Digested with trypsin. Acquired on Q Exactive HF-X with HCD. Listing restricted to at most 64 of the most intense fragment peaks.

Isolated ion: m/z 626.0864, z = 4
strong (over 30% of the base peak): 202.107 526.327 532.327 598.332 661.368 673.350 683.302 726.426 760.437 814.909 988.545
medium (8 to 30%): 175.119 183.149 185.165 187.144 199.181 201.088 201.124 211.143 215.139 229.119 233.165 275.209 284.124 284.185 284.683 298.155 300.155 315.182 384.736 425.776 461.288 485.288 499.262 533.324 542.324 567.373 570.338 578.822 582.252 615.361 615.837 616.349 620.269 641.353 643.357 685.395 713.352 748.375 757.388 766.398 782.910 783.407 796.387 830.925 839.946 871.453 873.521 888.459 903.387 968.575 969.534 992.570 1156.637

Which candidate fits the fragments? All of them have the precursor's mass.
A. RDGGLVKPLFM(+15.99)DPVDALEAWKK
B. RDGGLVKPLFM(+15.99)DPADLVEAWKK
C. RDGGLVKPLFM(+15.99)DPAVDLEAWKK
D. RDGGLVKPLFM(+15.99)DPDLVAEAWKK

The answer is B, RDGGLVKPLFM(+15.99)DPADLVEAWKK. The number of matched b and y ions is 13 for A, 18 for B, 15 for C and 13 for D.

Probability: 0.99
Peak identities: 275.209 y2 +KK, 461.288 y3 +W, 532.327 y4 +A, 661.368 y5 +E, 760.437 y6 +V, 873.521 y7 +L, 988.545 y8 +D, 1156.637 y10 +PA, 578.822 y10^2, 888.459 y15^2, 499.262 b5, 598.332 b6 +V, 726.426 b7 +K, 542.324 b10^2 +PLF, 615.837 b11^2 +M(+15.99), 673.350 b12^2 +D, 814.909 b15^2 +PAD, 871.453 b16^2 +L, 643.357 y5-H2O, 830.925 y14-H2O^2, 570.338 a6, 183.149 int PL-CO, 201.088 int EA, 201.124 int DL-CO, 211.143 int PL, 229.119 int DL, 284.124 int DPA, 300.155 int ADL, 315.182 int WK